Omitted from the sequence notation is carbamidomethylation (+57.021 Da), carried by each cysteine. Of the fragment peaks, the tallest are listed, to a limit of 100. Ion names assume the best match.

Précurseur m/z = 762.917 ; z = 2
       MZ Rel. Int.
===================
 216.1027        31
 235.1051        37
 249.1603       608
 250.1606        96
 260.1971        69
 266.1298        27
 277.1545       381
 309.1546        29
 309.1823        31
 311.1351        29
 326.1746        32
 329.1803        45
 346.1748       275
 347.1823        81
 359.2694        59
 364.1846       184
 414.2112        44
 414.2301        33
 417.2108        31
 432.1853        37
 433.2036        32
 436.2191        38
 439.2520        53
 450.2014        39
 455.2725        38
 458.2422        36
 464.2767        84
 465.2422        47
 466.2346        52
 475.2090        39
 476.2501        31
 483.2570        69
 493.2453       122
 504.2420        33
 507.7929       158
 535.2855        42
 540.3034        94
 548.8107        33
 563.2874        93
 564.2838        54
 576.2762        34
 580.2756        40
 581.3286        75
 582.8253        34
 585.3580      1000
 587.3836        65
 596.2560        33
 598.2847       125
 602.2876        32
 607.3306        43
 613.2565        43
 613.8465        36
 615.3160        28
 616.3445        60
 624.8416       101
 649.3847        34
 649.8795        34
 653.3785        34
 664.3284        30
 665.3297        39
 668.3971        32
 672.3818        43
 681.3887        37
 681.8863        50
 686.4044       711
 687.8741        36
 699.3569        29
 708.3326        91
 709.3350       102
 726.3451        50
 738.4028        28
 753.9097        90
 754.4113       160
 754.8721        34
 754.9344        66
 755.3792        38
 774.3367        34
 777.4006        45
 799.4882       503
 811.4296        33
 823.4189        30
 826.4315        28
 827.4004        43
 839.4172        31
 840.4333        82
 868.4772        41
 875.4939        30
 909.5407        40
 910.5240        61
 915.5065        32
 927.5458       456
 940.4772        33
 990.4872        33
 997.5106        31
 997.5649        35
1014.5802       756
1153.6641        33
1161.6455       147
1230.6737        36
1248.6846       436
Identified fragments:
235.1051 int. SF
249.1603 a2
260.1971 y2
277.1545 b2
329.1803 int. SQL
346.1748 b3-H2O
364.1846 b3
439.2520 int. PEVI
455.2725 y8-H2O^2
464.2767 y8^2
476.2501 int. FSQL
493.2453 b4-H2O
507.7929 y9^2
580.2756 b5-H2O
581.3286 y10^2
585.3580 y5
598.2847 b5
624.8416 y11^2
668.3971 y6-H2O
672.3818 y12-H2O^2
681.3887 y12^2
681.8863 y12^2 13C
686.4044 y6
708.3326 b6-H2O
726.3451 b6
753.9097 parent-H2O^2
754.4113 parent-NH3^2
799.4882 y7
811.4296 a7
839.4172 b7
909.5407 y8-H2O
910.5240 y8-NH3
927.5458 y8
940.4772 b8
1014.5802 y9
1161.6455 y10
1230.6737 y11-H2O
1248.6846 y11
What it could be:
  YISFSQLTPEVIK | 99%
Mods: none; Matched intensity: 73%; Cleavages seen: 9 of 12; Source protein: Elongation factor Ts (tsf, A0A444VU99)

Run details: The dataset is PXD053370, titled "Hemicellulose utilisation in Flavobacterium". Taxon: Flavobacterium sp. F52. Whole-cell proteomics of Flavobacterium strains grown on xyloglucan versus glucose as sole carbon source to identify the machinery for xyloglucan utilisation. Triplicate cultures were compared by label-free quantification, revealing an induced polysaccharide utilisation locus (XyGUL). The sample: strain: DSM2064 (UW101); material: whole cells; medium: minimal A medium with glucose. The proteins underwent trypsin digestion. The instrument was Orbitrap Fusion.